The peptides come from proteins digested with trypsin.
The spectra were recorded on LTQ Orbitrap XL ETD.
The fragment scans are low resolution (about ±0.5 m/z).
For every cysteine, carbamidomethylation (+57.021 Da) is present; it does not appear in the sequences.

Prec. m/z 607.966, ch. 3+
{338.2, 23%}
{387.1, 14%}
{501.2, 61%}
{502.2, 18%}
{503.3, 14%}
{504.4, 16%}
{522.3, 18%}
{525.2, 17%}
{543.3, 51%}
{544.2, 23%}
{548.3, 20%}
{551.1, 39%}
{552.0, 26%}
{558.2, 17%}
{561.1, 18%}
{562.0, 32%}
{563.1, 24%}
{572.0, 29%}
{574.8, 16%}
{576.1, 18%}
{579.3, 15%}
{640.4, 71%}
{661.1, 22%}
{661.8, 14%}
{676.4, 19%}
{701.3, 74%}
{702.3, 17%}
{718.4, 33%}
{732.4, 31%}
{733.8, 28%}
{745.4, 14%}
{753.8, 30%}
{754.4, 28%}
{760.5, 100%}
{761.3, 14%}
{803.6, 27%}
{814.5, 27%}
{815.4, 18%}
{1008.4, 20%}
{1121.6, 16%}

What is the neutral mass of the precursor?
The expression (m/z − 1.00728) × 3 evaluates to 1820.876 Da.

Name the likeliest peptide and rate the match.
DTVAGVACSFLVTYYR
Estimated probability: 0.99
Next best: none

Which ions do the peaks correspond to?
ion	m/z
y2	338.2
b4	387.1
y3	501.2
y3 M+1	502.2
b6-H2O or y8++	525.2
b6	543.3
b6 M+1	544.2
b11++	561.1
y10++	640.4
y5	701.3
y5 M+1	702.3
y12++	718.4
b14-H2O++	733.8
y13++	753.8
y14++	803.6
y6	814.5
y6 M+1	815.4
b10	1008.4
b11	1121.6

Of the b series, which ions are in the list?
b4, b6, b10 and b11.

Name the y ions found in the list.
y2, y3, y5, y6, y10, y12, y13 and y14.